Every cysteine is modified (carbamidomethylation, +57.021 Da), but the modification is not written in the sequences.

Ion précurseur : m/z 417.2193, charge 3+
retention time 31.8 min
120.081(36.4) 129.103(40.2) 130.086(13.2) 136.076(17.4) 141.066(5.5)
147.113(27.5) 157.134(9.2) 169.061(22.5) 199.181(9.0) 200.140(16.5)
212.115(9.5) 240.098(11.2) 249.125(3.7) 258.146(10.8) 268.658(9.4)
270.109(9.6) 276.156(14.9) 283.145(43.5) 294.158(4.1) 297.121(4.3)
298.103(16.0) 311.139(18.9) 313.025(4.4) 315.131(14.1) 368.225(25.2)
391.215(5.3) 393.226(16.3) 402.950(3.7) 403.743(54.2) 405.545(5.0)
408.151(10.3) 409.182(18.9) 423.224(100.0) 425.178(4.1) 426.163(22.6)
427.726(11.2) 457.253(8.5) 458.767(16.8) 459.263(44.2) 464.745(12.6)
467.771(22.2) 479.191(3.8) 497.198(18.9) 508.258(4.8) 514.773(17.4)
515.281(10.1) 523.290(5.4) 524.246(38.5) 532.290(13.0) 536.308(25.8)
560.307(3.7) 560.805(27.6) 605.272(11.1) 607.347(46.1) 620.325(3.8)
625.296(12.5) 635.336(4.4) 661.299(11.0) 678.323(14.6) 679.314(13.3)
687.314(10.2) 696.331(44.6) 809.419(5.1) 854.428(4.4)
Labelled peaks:
y1	147.113
y2	276.156
y3	423.224
y3(2+)	212.115
y4	536.308
y4(2+)	268.658
y5	607.347
y6(2+)	368.225
y7(2+)	403.743
y8(2+)	467.771
y9(2+)	532.290
y10(2+)	560.805
y1-H2O	129.103
y1-NH3	130.086
y2-H2O	258.146
y8-H2O(2+)	458.767
y8-NH3(2+)	459.263
y9-H2O(2+)	523.290
b2-H2O	169.061
b3-H2O	298.103
b4-H2O	426.163
b5-H2O	497.198
b6-H2O	625.296
b7-H2O	696.331
b8-H2O	809.419
internal AK	200.140
internal GEQ-H2O	297.121
internal GEQ	315.131
immonium F	120.081
Interpretation: EGEQAKAIFEK
P(correct): 50%
Not ruled out: EGEQAKALFEK, 50%
Mass alone cannot separate the I and L versions.

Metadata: The sample analysed here came from Homo sapiens. For digestion, trypsin was used. The spectra were recorded with HCD fragmentation.